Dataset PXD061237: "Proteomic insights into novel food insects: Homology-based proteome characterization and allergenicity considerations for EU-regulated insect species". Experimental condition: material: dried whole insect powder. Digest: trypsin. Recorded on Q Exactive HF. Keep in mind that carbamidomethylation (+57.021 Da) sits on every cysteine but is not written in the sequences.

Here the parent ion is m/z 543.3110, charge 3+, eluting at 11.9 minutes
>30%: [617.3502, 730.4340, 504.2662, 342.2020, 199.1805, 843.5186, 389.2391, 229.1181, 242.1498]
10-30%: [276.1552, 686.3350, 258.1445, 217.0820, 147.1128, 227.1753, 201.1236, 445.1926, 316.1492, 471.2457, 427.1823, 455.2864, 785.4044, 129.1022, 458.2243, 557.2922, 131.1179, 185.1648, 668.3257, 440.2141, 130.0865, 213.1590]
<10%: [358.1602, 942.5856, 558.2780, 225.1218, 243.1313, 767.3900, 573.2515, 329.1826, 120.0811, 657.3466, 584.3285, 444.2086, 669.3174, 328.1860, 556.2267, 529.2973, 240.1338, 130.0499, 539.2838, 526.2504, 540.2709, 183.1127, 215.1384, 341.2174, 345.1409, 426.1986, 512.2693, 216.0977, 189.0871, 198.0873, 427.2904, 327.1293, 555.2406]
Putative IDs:
1. LQSEVEVLIIDLEK (confident, 99%)
Precursor error: +1.9 ppm | Bonds covered: 12 of 13 | Neutral mass: 1626.911 Da | Order taken from the database: L1-Q2
Peak annotations: 129.1022 = y1-H2O, 130.0865 = y1-NH3, 147.1128 = y1, 185.1648 = internal-VL-CO, 189.0871 = internal-SE-CO, 198.0873 = internal-QS-H2O, 199.1805 = internal-LI-CO, 201.1236 = internal-EV-CO, 213.1590 = internal-VL, 216.0977 = internal-QS, 217.0820 = internal-SE, 225.1218 = b2-NH3, 227.1753 = internal-LI, 229.1181 = internal-EV, 242.1498 = b2, 258.1445 = y2-H2O, 276.1552 = y2, 316.1492 = internal-SEV, 327.1293 = internal-QSE-H2O, 328.1860 = internal-VEV, 329.1826 = b3, 342.2020 = internal-EVL, 345.1409 = internal-QSE, 358.1602 = internal-EVE, 389.2391 = y3, 440.2141 = b4-H2O, 444.2086 = internal-QSEV, 445.1926 = internal-SEVE, 455.2864 = internal-EVLI, 458.2243 = b4, 471.2457 = internal-IDLE, 504.2662 = y4, 529.2973 = a5, 539.2838 = b5-H2O, 540.2709 = b5-NH3, 557.2922 = b5, 617.3502 = y5, 668.3257 = b6-H2O, 686.3350 = b6, 730.4340 = y6, 767.3900 = b7-H2O, 785.4044 = b7, 843.5186 = y7, 942.5856 = y8